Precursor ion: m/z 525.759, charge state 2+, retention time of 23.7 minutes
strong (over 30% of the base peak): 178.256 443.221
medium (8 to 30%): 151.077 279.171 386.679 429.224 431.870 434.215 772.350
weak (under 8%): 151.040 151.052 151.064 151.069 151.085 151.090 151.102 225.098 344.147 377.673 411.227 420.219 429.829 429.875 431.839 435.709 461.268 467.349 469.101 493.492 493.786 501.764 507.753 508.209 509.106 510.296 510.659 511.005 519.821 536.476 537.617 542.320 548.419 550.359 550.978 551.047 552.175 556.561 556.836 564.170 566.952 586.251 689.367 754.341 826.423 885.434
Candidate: SHHHSSVIF
Estimated probability: 99%
Molecular formula: C47H67N15O13
Matched intensity: 45%
Bonds covered: 5 of 8
From protein: CD109 antigen (CD109, Q6YHK3)
Protein positions: 1423-1431
Protein's organism: Homo sapiens
Peak annotations: {"443.221": "b8++", "434.215": "b8-H2O++", "386.679": "b7++", "772.350": "b7", "279.171": "y2", "754.341": "b7-H2O", "377.673": "b7-H2O++", "826.423": "y7", "885.434": "b8", "225.098": "b2", "586.251": "b5", "689.367": "y6", "344.147": "b3-H2O"}

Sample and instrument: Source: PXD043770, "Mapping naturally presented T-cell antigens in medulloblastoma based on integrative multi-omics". The analysed material came from Homo sapiens. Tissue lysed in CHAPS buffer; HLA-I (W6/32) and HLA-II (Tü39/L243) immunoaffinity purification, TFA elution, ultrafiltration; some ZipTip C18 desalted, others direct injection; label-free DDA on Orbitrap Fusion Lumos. Sample conditions: material: brain tumor tissue; clinical group: medulloblastoma; extract: HLA class I immunoprecipitation (W6/32). These are peptides measured without any protease digest. Instrument: Orbitrap Fusion Lumos (fragmentation by CID).